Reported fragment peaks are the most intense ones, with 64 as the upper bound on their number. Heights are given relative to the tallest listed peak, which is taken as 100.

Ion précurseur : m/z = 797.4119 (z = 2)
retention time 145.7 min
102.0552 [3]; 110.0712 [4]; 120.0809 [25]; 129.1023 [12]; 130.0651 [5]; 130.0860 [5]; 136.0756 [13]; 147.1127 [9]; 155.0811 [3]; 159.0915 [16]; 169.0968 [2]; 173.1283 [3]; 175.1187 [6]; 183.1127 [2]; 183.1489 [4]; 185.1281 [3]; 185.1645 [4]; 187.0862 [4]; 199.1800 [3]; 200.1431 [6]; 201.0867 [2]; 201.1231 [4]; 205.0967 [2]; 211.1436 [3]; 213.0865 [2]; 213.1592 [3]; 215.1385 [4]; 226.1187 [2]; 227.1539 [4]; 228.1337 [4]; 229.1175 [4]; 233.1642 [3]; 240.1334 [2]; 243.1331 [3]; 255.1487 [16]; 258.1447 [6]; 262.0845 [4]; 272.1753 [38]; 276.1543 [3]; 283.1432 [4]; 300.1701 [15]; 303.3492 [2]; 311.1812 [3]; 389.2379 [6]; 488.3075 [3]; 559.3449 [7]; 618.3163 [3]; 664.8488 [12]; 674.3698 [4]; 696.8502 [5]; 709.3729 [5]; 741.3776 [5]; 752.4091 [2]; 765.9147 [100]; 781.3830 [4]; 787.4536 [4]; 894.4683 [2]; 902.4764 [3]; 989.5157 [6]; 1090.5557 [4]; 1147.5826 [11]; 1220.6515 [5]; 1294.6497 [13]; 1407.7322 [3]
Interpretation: WLFGTSDIDAVIEK (prob. 0.99)
Molecular formula: C74H112N16O23
Theoretical neutral mass: 1592.8086 Da
Explained intensity: 41%
Bonds covered: 13 of 13
Measured neutral mass: 1592.809 Da
Order not shown by the fragments: none
Interpreted peaks: 147.11 -> y1; 276.15 -> y2; 389.24 -> y3; 488.31 -> y4; 559.34 -> y5; 674.37 -> y6; 787.45 -> y7; 902.48 -> y8; 989.52 -> y9; 1090.56 -> y10; 1147.58 -> y11; 1294.65 -> y12; 1407.73 -> y13; 300.17 -> b2; 129.10 -> y1-H2O; 130.09 -> y1-NH3; 258.14 -> y2-H2O; 272.18 -> a2; 102.06 -> immonium E; 120.08 -> immonium F; 159.09 -> immonium W

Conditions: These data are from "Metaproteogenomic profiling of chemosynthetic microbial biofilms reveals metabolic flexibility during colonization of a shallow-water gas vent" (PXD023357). Sample details: organism: microbial mat metagenome (Epsilon- and Gammaproteobacteria); material: filamentous microbial biofilm; setting: shallow-water marine gas vent, about 3 m depth; extract: total protein, Laemmli buffer and urea, in-gel trypsin digest; method: label-free nanoLC-MS/MS, C18, Q Exactive HF, data-dependent acquisition. Digestion enzyme: trypsin.